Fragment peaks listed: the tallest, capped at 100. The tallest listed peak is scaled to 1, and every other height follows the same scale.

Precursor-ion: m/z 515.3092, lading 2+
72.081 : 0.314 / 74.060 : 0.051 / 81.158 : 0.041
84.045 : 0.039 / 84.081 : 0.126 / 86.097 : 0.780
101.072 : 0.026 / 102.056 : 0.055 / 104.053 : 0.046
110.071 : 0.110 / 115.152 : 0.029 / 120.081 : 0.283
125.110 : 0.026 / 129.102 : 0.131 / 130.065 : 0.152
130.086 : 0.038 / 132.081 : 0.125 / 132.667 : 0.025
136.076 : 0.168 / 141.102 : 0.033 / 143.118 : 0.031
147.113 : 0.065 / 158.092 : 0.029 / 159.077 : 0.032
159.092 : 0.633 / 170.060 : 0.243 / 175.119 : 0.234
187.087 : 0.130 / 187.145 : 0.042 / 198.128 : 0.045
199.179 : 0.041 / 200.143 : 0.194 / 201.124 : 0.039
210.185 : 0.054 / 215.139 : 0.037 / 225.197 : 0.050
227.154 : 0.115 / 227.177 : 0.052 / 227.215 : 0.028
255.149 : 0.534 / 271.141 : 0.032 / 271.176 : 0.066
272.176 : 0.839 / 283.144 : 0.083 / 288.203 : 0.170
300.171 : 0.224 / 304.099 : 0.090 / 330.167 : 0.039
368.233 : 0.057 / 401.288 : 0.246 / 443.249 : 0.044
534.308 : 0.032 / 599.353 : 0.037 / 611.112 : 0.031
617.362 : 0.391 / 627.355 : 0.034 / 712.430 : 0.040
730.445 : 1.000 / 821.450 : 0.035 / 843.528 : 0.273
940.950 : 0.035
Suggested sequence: WLITDLLR
Confidence: 0.99
Not ruled out: nothing close
Precursor error: +1.9 ppm
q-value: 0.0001
Fragment ions:
  74.060 T immonium
  86.097 L/I immonium
  158.092 y1-NH3
  159.092 W immonium
  175.119 y1
  187.145 int(IT-CO)
  199.179 int(LI-CO)
  215.139 int(IT)
  227.177 int(LI)
  271.176 y2-NH3
  272.176 a2
  288.203 y2
  300.171 b2
  330.167 int(ITD)
  401.288 y3
  443.249 int(LITD)
  599.353 y5-H2O
  617.362 y5
  712.430 y6-H2O
  730.445 y6
  843.528 y7

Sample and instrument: Organism of origin: Maribacter sp. MAR_2009_72. Recorded for this sample: strain: MAR_2009_72 (DSM 29384); material: cells; medium: HaHa_100V with 0.3 g/L casamino acids; treatment: galactose; dose: 2 g/L; time: harvest at OD600 0.25. Digestion protease: trypsin. Mass spectrometer Q Exactive HF, fragmentation HCD.